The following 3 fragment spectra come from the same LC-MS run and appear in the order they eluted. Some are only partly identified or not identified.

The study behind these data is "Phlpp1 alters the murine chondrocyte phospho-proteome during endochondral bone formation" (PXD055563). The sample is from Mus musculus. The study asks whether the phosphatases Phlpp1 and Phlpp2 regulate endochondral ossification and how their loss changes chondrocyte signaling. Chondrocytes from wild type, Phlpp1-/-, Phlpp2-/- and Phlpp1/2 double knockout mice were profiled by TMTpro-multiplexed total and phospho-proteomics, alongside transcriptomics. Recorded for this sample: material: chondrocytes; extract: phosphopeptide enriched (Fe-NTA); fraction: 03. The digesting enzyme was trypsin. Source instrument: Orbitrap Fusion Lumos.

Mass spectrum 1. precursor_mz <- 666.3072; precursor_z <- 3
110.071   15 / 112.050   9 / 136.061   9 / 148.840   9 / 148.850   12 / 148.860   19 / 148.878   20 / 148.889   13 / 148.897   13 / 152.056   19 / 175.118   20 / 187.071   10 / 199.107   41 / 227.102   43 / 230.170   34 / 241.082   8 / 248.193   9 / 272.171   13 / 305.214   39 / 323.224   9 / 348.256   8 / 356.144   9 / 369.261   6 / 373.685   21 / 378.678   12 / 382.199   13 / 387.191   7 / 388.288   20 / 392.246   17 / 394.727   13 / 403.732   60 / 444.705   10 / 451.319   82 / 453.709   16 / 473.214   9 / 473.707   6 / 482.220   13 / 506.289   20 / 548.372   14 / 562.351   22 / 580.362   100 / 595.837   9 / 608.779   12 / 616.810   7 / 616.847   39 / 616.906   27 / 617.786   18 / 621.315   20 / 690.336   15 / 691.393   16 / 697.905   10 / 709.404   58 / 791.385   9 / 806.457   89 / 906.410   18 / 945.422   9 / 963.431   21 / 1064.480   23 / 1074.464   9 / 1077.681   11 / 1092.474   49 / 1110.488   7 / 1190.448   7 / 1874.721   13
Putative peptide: [+304.2071]-SNDS[+79.9663]TDGEPEEK[+304.2071] selected as M+1, 80% / [+304.2071]-SNDST[+79.9663]DGEPEEK[+304.2071] selected as M+1, 20%
The peaks do not settle the modification site.
Matched peaks for the leading candidate: y1 (451.319) | y2 (580.362) | y3 (709.404) | y4 (806.457) | y4 2+ (403.732) | b1 (392.246) | b2 (506.289) | b3 (621.315) | b8 (1190.448) | y2-H2O (562.351) | y3-H2O (691.393) | y4-H2O 2+ (394.727) | b4-H3PO4 (690.336) | b5-H3PO4 (791.385) | b6-H3PO4 (906.410) | b7-H3PO4 (963.431) | b8-H3PO4 (1092.474) | internal GE (187.071) | internal EP-CO (199.107) | internal EP (227.102) | internal EPE (356.144) | intact tag (305.214)

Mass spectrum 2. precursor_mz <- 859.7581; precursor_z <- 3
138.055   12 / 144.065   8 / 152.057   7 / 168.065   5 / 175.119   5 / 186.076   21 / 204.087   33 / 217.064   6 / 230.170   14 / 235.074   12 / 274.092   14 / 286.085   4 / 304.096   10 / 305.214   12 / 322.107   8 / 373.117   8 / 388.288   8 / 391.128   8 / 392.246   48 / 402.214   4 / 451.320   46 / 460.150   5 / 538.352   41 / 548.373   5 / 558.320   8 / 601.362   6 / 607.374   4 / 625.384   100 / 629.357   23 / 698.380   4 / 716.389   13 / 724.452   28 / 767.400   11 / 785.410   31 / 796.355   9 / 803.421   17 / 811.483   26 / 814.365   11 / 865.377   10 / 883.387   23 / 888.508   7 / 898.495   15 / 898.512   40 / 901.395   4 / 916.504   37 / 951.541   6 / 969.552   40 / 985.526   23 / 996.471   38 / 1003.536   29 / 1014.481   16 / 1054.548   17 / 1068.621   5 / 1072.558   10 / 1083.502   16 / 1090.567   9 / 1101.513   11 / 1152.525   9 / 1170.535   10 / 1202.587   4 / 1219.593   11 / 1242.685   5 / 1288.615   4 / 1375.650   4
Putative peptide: [+304.2071]-SPS[+79.9663]ASSLSSM[+15.9949]SSVASSVSSK[+304.2071], 95%
PTMs: a TMTpro tag on the N-terminus, phosphorylation on S3, oxidation on M10 and a TMTpro tag on K20
Monoisotopic mass: 2576.2538 Da
Matched peaks: y1 (451.320) | y2 (538.352) | y3 (625.384) | y4 (724.452) | y5 (811.483) | y6 (898.512) | y7 (969.552) | y8 (1068.621) | y10 (1242.685) | b1 (392.246) | b5 (814.365) | b6 (901.395) | b7 (1014.481) | b8 (1101.513) | y3-H2O (607.374) | y7-H2O (951.541) | b3-H3PO4 (558.320) | b4-H3PO4 (629.357) | b5-H3PO4 (716.389) | b5-H2O (796.355) | b6-H3PO4 (803.421) | b6-H2O (883.387) | b7-H3PO4 (916.504) | b7-H2O (996.471) | b8-H3PO4 (1003.536) | b8-H2O (1083.502) | b9-H3PO4 (1090.567) | b9-H2O (1170.535) | internal SM[+15.9949]-H2O (217.064) | internal SM[+15.9949] (235.074) | internal SSM[+15.9949]-H2O (304.096) | internal SSM[+15.9949] (322.107) | intact tag (305.214)

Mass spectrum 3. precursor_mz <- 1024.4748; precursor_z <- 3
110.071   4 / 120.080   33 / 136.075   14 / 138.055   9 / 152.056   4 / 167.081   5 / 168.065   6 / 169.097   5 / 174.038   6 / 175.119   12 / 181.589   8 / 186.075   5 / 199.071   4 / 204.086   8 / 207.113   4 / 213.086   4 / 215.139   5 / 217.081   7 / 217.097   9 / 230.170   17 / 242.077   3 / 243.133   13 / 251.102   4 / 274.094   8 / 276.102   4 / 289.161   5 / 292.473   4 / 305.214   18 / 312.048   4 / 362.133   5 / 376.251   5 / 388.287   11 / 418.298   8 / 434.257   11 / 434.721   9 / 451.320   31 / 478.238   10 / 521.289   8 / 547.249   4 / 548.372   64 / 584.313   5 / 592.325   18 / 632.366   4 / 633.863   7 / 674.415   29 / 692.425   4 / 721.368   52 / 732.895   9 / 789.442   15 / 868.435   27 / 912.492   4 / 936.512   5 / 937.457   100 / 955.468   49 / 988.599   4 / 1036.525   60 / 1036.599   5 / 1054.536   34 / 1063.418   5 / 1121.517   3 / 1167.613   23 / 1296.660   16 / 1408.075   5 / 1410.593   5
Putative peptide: [+304.2071]-ESAEFSVLEY[+79.9663]SEMGSSFN[+0.9840]GSPK[+304.2071], 45% / [+304.2071]-ESAEFSVLEYSEMGSS[+79.9663]FNGSPK[+304.2071] selected as M+1, 15% / [+304.2071]-ESAEFSVLEYSEMGS[+79.9663]SFNGSPK[+304.2071] selected as M+1, 15% / [+304.2071]-ESAEFSVLEYS[+79.9663]EMGSSFNGSPK[+304.2071] selected as M+1, 5%
Matched peaks for the leading candidate: y1 (451.320) | y2 (548.372) | y4 (692.425) | b1 (434.257) | b2 (521.289) | b3 (592.325) | b4 (721.368) | b5 (868.435) | b6 (955.468) | b7 (1054.536) | b8 (1167.613) | b9 (1296.660) | y4-H2O (674.415) | y5-H2O (789.442) | y6-H2O (936.512) | b6-H2O (937.457) | b7-H2O (1036.525) | internal SE-H2O (199.071) | internal LE-CO (215.139) | internal SE (217.081) | internal LE (243.133) | internal MGS (276.102) | imm(F) (120.080) | imm(Y) (136.075) | intact tag (305.214)